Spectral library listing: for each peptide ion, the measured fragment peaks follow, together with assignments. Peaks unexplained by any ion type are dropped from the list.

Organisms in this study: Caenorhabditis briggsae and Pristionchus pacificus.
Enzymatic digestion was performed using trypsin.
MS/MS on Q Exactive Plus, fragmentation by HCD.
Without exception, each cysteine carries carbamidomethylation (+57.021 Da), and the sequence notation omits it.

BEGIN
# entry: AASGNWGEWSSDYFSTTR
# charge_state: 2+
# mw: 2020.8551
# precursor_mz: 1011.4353
mz | Intensity | assignment
---: | ---: | ---:
143.082 | 50 | b2
159.092 | 143 | imm(W)
175.119 | 100 | y1
230.113 | 53 | b3
259.104 | 165 | internal SGN
273.136 | 43 | internal NW-28
276.167 | 100 | y2
301.130 | 46 | internal NW
330.139 | 43 | internal ASGN
359.204 | 279 | y3-18
377.215 | 126 | y3
384.152 | 205 | b5-17
401.178 | 167 | b5
464.247 | 320 | y4
559.264 | 110 | a6
569.248 | 62 | b6-18
570.232 | 240 | b6-17
587.258 | 208 | b6
611.315 | 214 | y5
627.251 | 127 | b7-17
644.279 | 46 | b7
756.295 | 153 | b8-17
773.320 | 107 | b8
774.382 | 245 | y6
811.346 | 45 | y13^2
811.848 | 75 | y13^2+i
889.402 | 138 | y7
931.396 | 43 | y16-18^2
941.394 | 44 | b9-18
942.383 | 74 | b9-17
959.398 | 68 | b9
976.437 | 340 | y8
1002.433 | 65 | precursor-18^2
1002.925 | 209 | precursor-17^2
1046.439 | 44 | b10
1063.469 | 740 | y9
1249.551 | 771 | y10
1378.592 | 220 | y11
1417.604 | 59 | y12-18
1435.615 | 999 | y12
1621.695 | 242 | y13
END
Estimated probability: 99%

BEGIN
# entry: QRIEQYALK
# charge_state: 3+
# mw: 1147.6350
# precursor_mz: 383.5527
mz | Intensity | assignment
---: | ---: | ---:
84.045 | 562 | imm(E-18)
84.081 | 272 | imm(K-17)
86.097 | 999 | imm(L/I)
101.072 | 278 | a1
102.056 | 141 | imm(E)
129.102 | 494 | y1-18
130.087 | 292 | y1-17
136.076 | 633 | imm(Y)
147.113 | 579 | y1
191.118 | 362 | b3-17^2
235.108 | 134 | internal YA
242.186 | 48 | y2-18
255.145 | 43 | b4-18^2
260.197 | 254 | y2
268.141 | 243 | b2-17
285.168 | 116 | b2
319.174 | 43 | b5-18^2
331.235 | 308 | y3
377.548 | 150 | precursor-18^3
381.225 | 151 | b3-17
494.299 | 241 | y4
510.269 | 119 | b4-17
510.797 | 46 | y8^2
527.296 | 180 | b4
605.335 | 83 | y5-17
638.328 | 91 | b5-17
655.352 | 90 | b5
801.387 | 47 | b6-17
872.426 | 59 | b7-17
END
Estimated probability: 99%

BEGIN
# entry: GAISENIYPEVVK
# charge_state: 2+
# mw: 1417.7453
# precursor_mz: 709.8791
mz | Intensity | assignment
---: | ---: | ---:
101.072 | 96 | a2
129.103 | 117 | y1-18
130.087 | 66 | y1-17
136.076 | 212 | imm(Y)
147.113 | 199 | y1
173.129 | 74 | internal IS-28
201.124 | 204 | internal IS
214.157 | 74 | a3
217.082 | 122 | internal SE
227.102 | 67 | internal PE
228.135 | 76 | internal NI
242.150 | 322 | b3
246.181 | 204 | y2
311.171 | 98 | b4-18
326.171 | 142 | internal PEV
329.183 | 218 | b4
331.126 | 171 | internal SEN
345.252 | 81 | y3
425.238 | 68 | internal PEVV
440.215 | 114 | b5-18
444.209 | 138 | internal ISEN
458.224 | 60 | b5
489.234 | 61 | internal YPEV
554.257 | 71 | b6-18
555.241 | 164 | b6-17
571.345 | 999 | y5
668.325 | 99 | b7-17
685.352 | 123 | b7
701.365 | 73 | precursor-17^2
734.409 | 994 | y6
847.492 | 270 | y7
961.538 | 531 | y8
1090.581 | 298 | y9
1177.611 | 721 | y10
END
Estimated probability: 99%

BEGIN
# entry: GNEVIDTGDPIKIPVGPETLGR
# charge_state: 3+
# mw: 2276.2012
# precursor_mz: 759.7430
mz | Intensity | assignment
---: | ---: | ---:
169.134 | 98 | internal PV-28
172.072 | 362 | b2
183.150 | 29 | internal PI-28
197.129 | 52 | internal PV
201.124 | 36 | internal EV-28
211.144 | 35 | internal PI
229.118 | 63 | internal EV
244.094 | 27 | internal NE
273.120 | 34 | a3
284.088 | 193 | b3-17
301.115 | 722 | b3
336.687 | 52 | y6^2
339.239 | 110 | internal PIK
343.163 | 27 | internal NEV
365.198 | 35 | y7^2
372.189 | 89 | a4
383.156 | 184 | b4-17
400.183 | 332 | b4
446.273 | 39 | y4
452.324 | 69 | internal PIKI
463.259 | 359 | y9^2
485.274 | 44 | a5
496.240 | 42 | b5-17
513.268 | 79 | b5
519.800 | 32 | y10^2
583.849 | 30 | y11^2
672.368 | 122 | y6
688.918 | 280 | y13^2
729.391 | 311 | y7
746.433 | 35 | y14^2
774.942 | 154 | y15^2
825.466 | 291 | y16^2
828.461 | 103 | y8
874.473 | 35 | y17-17^2
882.980 | 602 | y17^2
901.391 | 30 | b9
925.512 | 986 | y9
930.519 | 35 | y18-18^2
931.015 | 45 | y18-17^2
939.521 | 999 | y18^2
989.056 | 347 | y19^2
1038.595 | 126 | y10
1053.583 | 125 | y20^2
1094.511 | 29 | b11-17
1111.528 | 66 | b11
1166.691 | 51 | y11
1239.630 | 52 | b12
1352.708 | 116 | b13
1376.835 | 37 | y13
END
Estimated probability: 99%

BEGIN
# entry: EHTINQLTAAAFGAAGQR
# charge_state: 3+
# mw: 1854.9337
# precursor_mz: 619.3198
mz | Intensity | assignment
---: | ---: | ---:
143.082 | 57 | internal AA
173.092 | 53 | internal TA
175.119 | 108 | y1
205.098 | 49 | internal FG
244.130 | 54 | internal TAA
257.125 | 57 | internal AGQ
267.109 | 67 | b2
276.135 | 54 | internal AFG
353.684 | 60 | y7^2
360.199 | 218 | y3
362.173 | 94 | b6^2
418.719 | 55 | b7^2
431.237 | 226 | y4
451.725 | 92 | y10-17^2
469.241 | 139 | b8^2
495.754 | 446 | b9-18^2
502.274 | 221 | y5
504.759 | 140 | b9^2
531.272 | 102 | b10-18^2
540.278 | 148 | b10^2
559.295 | 999 | y6
575.798 | 65 | b11^2
595.284 | 57 | b5
705.332 | 68 | b6-18
706.364 | 771 | y7
723.344 | 244 | b6
777.401 | 446 | y8
836.430 | 93 | b7
848.438 | 248 | y9
919.471 | 285 | y10
937.478 | 59 | b8
990.502 | 59 | b9-18
1008.509 | 85 | b9
1020.521 | 176 | y11
1079.546 | 92 | b10
1150.580 | 109 | b11
END
Estimated probability: 99%